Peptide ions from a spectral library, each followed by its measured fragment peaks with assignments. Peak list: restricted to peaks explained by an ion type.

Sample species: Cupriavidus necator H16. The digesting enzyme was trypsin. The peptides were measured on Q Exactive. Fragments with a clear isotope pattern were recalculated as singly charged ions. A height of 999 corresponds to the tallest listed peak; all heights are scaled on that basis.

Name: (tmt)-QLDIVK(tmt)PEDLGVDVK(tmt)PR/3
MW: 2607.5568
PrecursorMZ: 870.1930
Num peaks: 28
112.088 16 R-NH3 immonium
158.093 12 y1-NH3+
175.120 60 y1+
230.171 237 tag ion
272.173 44 y2+
330.236 28 a1+
358.230 62 b1+
471.315 25 b2+
586.342 117 b3+
699.427 44 b4+
728.500 175 y4+
798.496 24 b5+
843.526 11 y5+
1112.702 131 y8+
1127.759 26 a6+
1155.755 141 b6+
1381.854 22 b8+
1453.824 134 y11+
1496.877 140 b9+
1666.986 12 b11+
1811.084 39 y12+
1881.081 51 b13+
1910.159 16 y13+
2023.233 65 y14+
2138.262 36 y15+
2251.347 35 y16+
2337.412 11 b15+
2608.576 999 prec+
Confidence in the match: 0.99

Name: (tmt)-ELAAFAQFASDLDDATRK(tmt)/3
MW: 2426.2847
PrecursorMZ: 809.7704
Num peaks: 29
101.072 119 Q immonium
102.056 91 E immonium
112.088 48 R-NH3 immonium
120.082 491 F immonium
230.172 950 tag ion
331.220 120 a1+
347.172 42 internal-FAQ
359.215 267 b1+
376.278 441 y1+
444.305 31 a2+
472.300 148 b2+
515.344 38 a3+
543.336 206 b3+
586.377 28 a4+
614.373 288 b4+
704.466 316 y4+
761.445 186 b5+
819.486 40 y5+
832.481 164 b6+
833.928 34 y13++
917.492 42 y6-NH3+
960.535 114 b7+
1047.606 254 y7+
1249.655 49 y9+
1320.694 78 y10+
1380.700 32 b11+
1467.761 28 y11+
1956.010 39 y16+
2427.299 999 prec+
Confidence in the match: 0.99

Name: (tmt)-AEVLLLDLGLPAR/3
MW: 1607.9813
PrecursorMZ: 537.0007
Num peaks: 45
112.088 27 R-NH3 immonium
141.103 47 internal-PA-CO
143.119 18 internal-LG-CO
157.109 11 y1-H2O+
158.093 42 y1-NH3+
169.098 82 internal-PA
171.114 19 internal-LG
172.109 13 y3++
175.120 238 y1+
199.182 52 internal-LL-CO
201.125 86 internal-EV-CO
227.177 29 internal-LL
229.120 93 internal-EV
229.131 51 y2-NH3+
230.172 72 tag ion
246.158 16 y2+
273.214 24 a1+
286.142 59 internal-DLG
301.209 70 b1+
325.201 15 y3-H2O+
326.184 354 y3-NH3+
342.204 46 internal-EVL
343.211 268 y3+
399.225 18 internal-LDLG
402.258 40 a2+
430.252 350 b2+
439.269 16 y4-NH3+
456.296 100 y4+
496.290 14 y5-NH3+
501.326 115 a3+
513.317 588 y5+
529.321 671 b3+
614.411 71 a4+
626.401 337 y6+
642.405 999 b4+
723.418 14 y7-H2O+
724.405 14 y7-NH3+
727.494 28 a5+
741.428 319 y7+
755.489 427 b5+
836.502 20 y8-H2O+
854.512 88 y8+
868.574 26 b6+
967.600 18 y9+
983.601 176 b7+
Confidence in the match: 0.99